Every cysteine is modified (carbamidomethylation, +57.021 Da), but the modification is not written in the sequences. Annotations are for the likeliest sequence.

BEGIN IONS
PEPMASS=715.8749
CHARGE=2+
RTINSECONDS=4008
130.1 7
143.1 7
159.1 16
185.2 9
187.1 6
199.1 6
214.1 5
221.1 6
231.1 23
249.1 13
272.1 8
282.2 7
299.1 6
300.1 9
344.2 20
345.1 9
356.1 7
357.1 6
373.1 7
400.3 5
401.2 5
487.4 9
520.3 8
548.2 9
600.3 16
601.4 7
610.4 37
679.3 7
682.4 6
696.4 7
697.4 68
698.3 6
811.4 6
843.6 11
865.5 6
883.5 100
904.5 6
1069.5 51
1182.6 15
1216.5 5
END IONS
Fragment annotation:
159.1: immonium W
185.2: y1
221.1: a2
231.1: b2-18
249.1: b2
282.2: y2-17
299.1: y2
344.2: b3-18
520.3: a4
548.2: b4
610.4: y5
679.3: y6-18
697.4: y6
698.3: y6 isotope
865.5: y7-18
883.5: y7
1069.5: y8
1182.6: y9
Peptide: FTLWWSPTINR(+10)
Confidence: very high
Share of listed intensity explained: 71% | Bond coverage: 7 of 10 | Source protein: Pre-mRNA-processing-splicing factor 8 (PRPF8, Q6P2Q9) | Protein's organism: Homo sapiens | Precursor neutral mass: 1429.735 Da

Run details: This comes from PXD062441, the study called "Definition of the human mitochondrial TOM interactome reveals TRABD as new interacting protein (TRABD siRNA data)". Sample origin: Homo sapiens. Recorded for this sample: strain: HEK293 Flp-In T-REx; material: whole cell lysate; medium: SILAC DMEM high glucose with 10% dialyzed FBS; time: 72 h after siRNA transfection; silac mix: TRABD siRNA versus non-targeting siRNA. Digestion enzyme: trypsin. Peptides were fragmented with HCD and the spectra were recorded on Orbitrap Ascend. Fragment masses are of low resolution, good to about 0.5 m/z.